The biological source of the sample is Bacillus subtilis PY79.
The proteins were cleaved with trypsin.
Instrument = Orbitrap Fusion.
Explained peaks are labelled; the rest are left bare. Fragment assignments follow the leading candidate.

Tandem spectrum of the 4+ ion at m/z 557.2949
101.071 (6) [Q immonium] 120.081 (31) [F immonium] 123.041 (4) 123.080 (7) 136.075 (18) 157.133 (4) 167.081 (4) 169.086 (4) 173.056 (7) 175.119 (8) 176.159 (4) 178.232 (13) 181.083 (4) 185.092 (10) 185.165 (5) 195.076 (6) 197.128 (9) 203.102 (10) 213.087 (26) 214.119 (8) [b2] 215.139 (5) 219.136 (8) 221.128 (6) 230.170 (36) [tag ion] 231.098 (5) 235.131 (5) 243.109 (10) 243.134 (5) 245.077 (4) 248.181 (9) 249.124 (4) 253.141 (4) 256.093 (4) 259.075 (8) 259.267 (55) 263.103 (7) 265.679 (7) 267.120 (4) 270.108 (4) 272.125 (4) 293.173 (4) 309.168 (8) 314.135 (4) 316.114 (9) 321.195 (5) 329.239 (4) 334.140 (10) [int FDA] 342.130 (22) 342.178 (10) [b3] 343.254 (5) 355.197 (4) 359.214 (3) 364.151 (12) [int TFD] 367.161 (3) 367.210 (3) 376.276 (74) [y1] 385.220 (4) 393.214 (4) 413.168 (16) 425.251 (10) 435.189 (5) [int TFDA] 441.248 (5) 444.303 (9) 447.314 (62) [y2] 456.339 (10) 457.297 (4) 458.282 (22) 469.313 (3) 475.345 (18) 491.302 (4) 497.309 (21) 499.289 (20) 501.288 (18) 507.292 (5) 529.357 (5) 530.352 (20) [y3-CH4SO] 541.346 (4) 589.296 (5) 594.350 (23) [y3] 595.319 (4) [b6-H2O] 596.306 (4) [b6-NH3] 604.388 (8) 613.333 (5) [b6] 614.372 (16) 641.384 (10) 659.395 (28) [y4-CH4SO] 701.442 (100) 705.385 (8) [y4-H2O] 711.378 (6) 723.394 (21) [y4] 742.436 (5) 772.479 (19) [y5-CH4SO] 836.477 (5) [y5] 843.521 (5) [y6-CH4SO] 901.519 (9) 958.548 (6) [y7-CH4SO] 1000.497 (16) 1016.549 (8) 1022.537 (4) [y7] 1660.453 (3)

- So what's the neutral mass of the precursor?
  Applying (m/z − 1.00728) × 4 yields 2225.150 Da.

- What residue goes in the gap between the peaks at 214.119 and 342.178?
  Observed difference: 128.059. Matching residue: glutamine (Q). Residue mass: 128.059.

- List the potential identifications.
  VNQIGTLTETFDAIEM(+15.99)AK(+229.16) 99%

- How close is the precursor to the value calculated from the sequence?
  Using the theoretical m/z of 557.2936, one obtains an error of +2.4 ppm.

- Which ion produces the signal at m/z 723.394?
  m/z 723.394 is y4: the last 4 residues (EMAK), charge 1+.